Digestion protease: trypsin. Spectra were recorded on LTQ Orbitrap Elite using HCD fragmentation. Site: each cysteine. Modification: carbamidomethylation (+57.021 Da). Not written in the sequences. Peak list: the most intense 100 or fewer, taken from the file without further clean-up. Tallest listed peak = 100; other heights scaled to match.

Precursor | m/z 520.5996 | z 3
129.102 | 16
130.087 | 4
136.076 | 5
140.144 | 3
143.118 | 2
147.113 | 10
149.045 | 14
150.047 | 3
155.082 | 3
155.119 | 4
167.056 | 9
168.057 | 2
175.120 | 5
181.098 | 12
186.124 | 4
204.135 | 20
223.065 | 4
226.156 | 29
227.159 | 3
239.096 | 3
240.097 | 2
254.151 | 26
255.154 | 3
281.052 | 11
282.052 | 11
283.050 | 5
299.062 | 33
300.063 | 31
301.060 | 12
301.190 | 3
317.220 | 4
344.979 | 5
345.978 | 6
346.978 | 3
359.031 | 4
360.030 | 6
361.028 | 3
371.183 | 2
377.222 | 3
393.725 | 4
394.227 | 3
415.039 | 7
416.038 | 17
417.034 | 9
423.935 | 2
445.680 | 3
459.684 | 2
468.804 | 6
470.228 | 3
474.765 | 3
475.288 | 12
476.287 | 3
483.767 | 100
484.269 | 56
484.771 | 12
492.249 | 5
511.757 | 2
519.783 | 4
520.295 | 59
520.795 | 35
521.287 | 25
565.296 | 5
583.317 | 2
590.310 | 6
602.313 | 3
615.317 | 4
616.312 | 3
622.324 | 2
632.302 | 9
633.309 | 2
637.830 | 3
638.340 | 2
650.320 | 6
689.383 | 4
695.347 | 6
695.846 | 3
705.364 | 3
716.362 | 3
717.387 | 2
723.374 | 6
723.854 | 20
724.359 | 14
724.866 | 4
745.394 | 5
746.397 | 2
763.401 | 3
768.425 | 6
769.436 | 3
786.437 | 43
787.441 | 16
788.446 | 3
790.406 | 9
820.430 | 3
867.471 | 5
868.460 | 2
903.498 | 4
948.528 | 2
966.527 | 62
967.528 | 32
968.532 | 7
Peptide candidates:
1. LGDAYHITEKQER: 90%
Modified residues: none; Elemental formula: C67H106N20O23; Order taken from the database: Y5-H6, T8-E12
Peak labels: 723.854 (y12++) | 724.359 (y12++ isotope) | 790.406 (y6) | 695.347 (y11++) | 136.076 (imm Y) | 175.120 (y1) | 903.498 (y7) | 724.866 (y12++ 2nd isotope) | 637.830 (y10++) | 602.313 (y9++) | 695.846 (y11++ isotope) | 143.118 (a2)